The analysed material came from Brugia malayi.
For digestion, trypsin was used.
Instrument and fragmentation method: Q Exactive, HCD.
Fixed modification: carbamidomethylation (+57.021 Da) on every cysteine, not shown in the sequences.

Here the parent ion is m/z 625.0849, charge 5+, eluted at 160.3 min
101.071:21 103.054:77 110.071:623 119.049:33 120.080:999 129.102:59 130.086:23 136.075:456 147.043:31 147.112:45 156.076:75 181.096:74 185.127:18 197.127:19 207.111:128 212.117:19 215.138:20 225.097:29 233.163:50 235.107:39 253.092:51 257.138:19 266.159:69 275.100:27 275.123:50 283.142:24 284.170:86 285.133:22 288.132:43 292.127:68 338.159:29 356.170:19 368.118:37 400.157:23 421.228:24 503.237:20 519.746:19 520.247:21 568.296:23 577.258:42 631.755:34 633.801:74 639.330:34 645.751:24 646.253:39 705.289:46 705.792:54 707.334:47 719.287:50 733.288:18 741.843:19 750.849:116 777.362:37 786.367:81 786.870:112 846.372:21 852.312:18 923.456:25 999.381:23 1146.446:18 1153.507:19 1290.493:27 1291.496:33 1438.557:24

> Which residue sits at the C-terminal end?
Lysine, written K.

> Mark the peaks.
147.112	y1 +K
284.170	y2 +H
421.228	y3 +H
568.296	y4 +F
639.330	y5 +A
923.456	y7 +HF
519.746	y8++ +D
1153.507	y9 +D
577.258	y9++
633.801	y10++ +I
707.334	y11++ +F
750.849	y12++ +S
786.367	y13++ +A
292.127	b2 +YQ
1290.493	b10
645.751	b10++
719.287	b11++ +F
129.102	y1-H2O
130.086	y1-NH3
266.159	y2-H2O
741.843	y12-H2O++
777.362	y13-H2O++
275.100	b2-NH3
185.127	int(IA)
207.111	int(SF-CO)
225.097	int(HS)
235.107	int(SF)
253.092	int(DH)
257.138	int(HF-CO)
275.123	int(HH)
285.133	int(HF)
356.170	int(HFA)
368.118	int(DDH)
400.157	int(DHF)
503.237	int(HFAF)
101.071	imm(Q)
110.071	imm(H)
120.080	imm(F)
136.075	imm(Y)
520.247	y8++ isotope
786.870	y13++ isotope
1291.496	b10 isotope

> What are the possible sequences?
YQEGYDHSYFFIASFIDDHFAFHHK
Confidence: very high